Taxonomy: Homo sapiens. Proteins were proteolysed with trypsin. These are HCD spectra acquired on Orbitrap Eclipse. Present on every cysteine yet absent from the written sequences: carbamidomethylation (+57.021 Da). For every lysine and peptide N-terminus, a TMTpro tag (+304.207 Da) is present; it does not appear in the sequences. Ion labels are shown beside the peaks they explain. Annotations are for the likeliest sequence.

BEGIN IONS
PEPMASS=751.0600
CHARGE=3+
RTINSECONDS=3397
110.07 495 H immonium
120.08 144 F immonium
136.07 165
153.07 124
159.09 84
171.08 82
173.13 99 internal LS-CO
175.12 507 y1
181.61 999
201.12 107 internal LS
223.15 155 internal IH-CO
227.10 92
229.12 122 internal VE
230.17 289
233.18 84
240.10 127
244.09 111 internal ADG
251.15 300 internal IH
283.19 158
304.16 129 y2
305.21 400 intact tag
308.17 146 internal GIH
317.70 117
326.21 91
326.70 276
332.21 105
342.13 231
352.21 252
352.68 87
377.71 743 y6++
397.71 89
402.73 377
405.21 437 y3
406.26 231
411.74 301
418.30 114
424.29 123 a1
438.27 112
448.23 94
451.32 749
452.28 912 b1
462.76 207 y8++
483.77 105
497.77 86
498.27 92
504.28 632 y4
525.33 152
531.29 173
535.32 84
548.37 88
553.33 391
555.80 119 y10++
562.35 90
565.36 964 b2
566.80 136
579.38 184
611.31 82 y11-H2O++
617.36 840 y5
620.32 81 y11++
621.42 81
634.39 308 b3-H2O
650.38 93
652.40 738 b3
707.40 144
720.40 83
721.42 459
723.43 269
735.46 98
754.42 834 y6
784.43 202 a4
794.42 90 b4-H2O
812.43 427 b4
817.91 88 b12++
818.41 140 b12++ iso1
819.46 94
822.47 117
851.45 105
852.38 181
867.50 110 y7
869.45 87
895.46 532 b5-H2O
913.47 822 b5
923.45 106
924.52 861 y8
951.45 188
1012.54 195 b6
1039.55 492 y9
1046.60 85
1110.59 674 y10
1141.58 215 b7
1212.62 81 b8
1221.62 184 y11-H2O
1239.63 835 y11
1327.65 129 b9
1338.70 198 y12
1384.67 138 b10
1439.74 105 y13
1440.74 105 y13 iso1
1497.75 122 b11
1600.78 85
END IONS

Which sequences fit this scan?
FLSCTVEADGIHLVTER
ID confidence: confident, 99%
Lower-ranked matches: none found

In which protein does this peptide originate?
Protein-associating with the carboxyl-terminal domain of ezrin (SCYL3, Q8IZE3), residues 68 to 84.

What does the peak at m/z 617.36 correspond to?
m/z 617.36 = y5; the last 5 residues (LVTER), charge 1+.